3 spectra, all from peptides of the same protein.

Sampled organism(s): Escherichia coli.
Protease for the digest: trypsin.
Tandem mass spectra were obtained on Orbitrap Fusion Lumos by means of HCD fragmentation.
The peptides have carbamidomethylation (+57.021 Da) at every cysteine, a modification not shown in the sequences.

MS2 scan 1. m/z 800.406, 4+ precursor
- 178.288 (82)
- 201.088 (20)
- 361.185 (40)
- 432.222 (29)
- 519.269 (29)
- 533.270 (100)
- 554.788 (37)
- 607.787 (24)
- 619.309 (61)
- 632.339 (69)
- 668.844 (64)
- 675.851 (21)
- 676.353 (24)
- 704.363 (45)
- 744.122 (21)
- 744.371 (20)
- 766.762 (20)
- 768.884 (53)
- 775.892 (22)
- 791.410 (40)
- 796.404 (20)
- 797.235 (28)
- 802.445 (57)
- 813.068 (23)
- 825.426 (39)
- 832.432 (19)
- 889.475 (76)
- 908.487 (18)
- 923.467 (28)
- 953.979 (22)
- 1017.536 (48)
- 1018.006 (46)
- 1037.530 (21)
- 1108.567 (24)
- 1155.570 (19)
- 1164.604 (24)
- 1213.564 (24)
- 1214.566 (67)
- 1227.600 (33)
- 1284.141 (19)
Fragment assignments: 201.088 is int. EA; 361.185 is y(3); 432.222 is y(4); 519.269 is b(9) 2+; 533.270 is y(5); 554.788 is b(10) 2+; 619.309 is b(11) 2+; 632.339 is y(6); 668.844 is b(12) 2+; 704.363 is b(13) 2+; 768.884 is b(14) 2+; 802.445 is y(8); 825.426 is b(15) 2+; 889.475 is y(9); 908.487 is b(8); 953.979 is b(17) 2+; 1017.536 is y(10); 1018.006 is b(18) 2+; 1037.530 is b(9); 1108.567 is b(10); 1155.570 is b(20) 2+; 1164.604 is y(11); 1227.600 is b(22) 2+; 1284.141 is b(23) 2+
Best candidate: KHEIISEAEAEVAEIQEQFQSGLVTAGER
ID confidence: 99%

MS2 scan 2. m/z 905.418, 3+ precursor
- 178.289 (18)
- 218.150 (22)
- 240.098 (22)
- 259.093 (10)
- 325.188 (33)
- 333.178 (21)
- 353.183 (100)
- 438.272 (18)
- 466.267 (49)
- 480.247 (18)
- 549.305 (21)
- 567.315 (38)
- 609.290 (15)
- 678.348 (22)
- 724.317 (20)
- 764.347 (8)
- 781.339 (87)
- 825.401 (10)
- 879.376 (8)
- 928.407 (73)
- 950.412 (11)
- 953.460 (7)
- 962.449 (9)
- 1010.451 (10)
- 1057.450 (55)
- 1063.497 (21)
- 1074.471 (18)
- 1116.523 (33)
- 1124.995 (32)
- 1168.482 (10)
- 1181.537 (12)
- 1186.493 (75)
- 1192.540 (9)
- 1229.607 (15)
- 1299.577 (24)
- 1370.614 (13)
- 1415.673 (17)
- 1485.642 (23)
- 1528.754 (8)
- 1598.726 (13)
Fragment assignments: 218.150 is y(2); 240.098 is b(2); 259.093 is int. EE; 325.188 is a(3); 333.178 is y(3); 353.183 is b(3); 438.272 is a(4); 466.267 is b(4); 480.247 is y(4); 549.305 is b(5)-H2O; 567.315 is b(5); 609.290 is y(5); 678.348 is b(6)-H2O; 724.317 is y(6); 781.339 is y(7); 825.401 is b(7); 928.407 is y(8); 953.460 is b(8); 1057.450 is y(9); 1074.471 is y(18) 2+; 1116.523 is b(9); 1124.995 is y(19) 2+; 1168.482 is y(10)-H2O; 1181.537 is y(20) 2+; 1186.493 is y(10); 1229.607 is b(10); 1299.577 is y(11); 1370.614 is y(12); 1415.673 is b(12); 1485.642 is y(13); 1528.754 is b(13); 1598.726 is y(14)
Best candidate: [Gln->pyro-Glu]-QQILTEEQYLDALEEFGDEFDAK
ID confidence: 99%

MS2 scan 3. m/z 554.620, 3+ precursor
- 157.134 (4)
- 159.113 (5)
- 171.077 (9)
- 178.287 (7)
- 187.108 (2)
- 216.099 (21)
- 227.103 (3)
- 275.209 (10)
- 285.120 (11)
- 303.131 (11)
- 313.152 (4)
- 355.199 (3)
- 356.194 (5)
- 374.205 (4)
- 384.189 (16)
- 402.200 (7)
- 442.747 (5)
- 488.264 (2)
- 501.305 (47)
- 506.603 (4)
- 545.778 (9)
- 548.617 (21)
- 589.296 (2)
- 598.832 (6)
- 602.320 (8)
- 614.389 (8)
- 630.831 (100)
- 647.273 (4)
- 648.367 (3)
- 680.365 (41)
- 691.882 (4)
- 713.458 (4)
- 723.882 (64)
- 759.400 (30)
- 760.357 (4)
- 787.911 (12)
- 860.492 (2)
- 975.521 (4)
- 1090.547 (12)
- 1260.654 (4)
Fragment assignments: 159.113 is int. SV-CO; 187.108 is int. SV; 216.099 is b(3); 227.103 is int. PE; 275.209 is y(2); 285.120 is b(4)-H2O; 303.131 is b(4); 355.199 is int. PEK; 374.205 is a(5); 384.189 is b(5)-H2O; 402.200 is b(5); 488.264 is y(8) 2+; 501.305 is y(4); 506.603 is y(14) 3+; 545.778 is y(9) 2+; 548.617 is precursor-H2O 3+; 598.832 is y(11)-CH4SO 2+; 602.320 is y(10) 2+; 614.389 is y(5); 630.831 is y(11) 2+; 648.367 is y(12)-CH4SO 2+; 680.365 is y(12) 2+; 691.882 is y(13)-CH4SO 2+; 713.458 is y(6); 723.882 is y(13) 2+; 759.400 is y(14) 2+; 787.911 is y(15) 2+; 860.492 is y(7); 975.521 is y(8); 1090.547 is y(9); 1260.654 is y(11)
Best candidate: SGASVGIDDM[Oxidation]VIPEKK
ID confidence: 99%

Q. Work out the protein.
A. DNA-directed RNA polymerase subunit beta' (rpoC, P0A8T8).

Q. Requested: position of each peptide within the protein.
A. QQILTEEQYLDALEEFGDEFDAK (157-179), SGASVGIDDMVIPEKK (635-650), KHEIISEAEAEVAEIQEQFQSGLVTAGER (650-678).

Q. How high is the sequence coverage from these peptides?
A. 5% of the protein: 67 of 1407 residues.